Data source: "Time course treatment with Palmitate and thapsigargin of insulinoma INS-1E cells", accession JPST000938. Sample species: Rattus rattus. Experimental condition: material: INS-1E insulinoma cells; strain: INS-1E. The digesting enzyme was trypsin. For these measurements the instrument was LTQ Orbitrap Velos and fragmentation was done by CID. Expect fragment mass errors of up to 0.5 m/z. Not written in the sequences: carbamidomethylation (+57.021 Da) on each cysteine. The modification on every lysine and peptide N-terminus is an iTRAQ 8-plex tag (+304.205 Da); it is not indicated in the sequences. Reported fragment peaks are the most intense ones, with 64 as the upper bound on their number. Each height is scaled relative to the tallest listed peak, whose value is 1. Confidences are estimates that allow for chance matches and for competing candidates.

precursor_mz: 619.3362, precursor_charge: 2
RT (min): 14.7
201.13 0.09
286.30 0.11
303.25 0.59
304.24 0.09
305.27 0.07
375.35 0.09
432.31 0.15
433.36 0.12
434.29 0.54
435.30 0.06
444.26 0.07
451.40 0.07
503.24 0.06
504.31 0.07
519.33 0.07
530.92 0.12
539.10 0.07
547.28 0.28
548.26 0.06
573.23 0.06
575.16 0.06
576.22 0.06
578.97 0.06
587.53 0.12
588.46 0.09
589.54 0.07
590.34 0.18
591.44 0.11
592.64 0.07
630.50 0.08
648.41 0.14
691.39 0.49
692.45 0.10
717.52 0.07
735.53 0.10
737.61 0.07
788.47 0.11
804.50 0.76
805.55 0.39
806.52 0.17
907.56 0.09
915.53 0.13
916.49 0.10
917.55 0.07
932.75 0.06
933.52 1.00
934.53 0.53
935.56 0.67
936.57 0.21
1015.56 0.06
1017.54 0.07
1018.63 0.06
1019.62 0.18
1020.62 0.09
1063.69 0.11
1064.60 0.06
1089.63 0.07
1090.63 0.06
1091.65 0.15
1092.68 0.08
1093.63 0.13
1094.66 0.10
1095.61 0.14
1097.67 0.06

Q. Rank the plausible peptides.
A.
1. ELTSAEQR, 99%

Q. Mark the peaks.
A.
286.30 y2-NH3
303.25 y2
432.31 y3
434.29 b1
435.30 b1 13C
503.24 y4
519.33 a2
547.28 b2
548.26 b2 13C
573.23 y5-NH3
590.34 y5
630.50 b3-H2O
648.41 b3
691.39 y6
692.45 y6 13C
717.52 b4-H2O
735.53 b4
788.47 b5-H2O
804.50 y7
805.55 y7 13C
806.52 b5
907.56 a6
935.56 b6
936.57 b6 13C
1063.69 b7
1064.60 b7 13C

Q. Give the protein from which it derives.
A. Golgin B1 (Golgb1, G3V6A8, Rattus norvegicus), residues 287 to 294.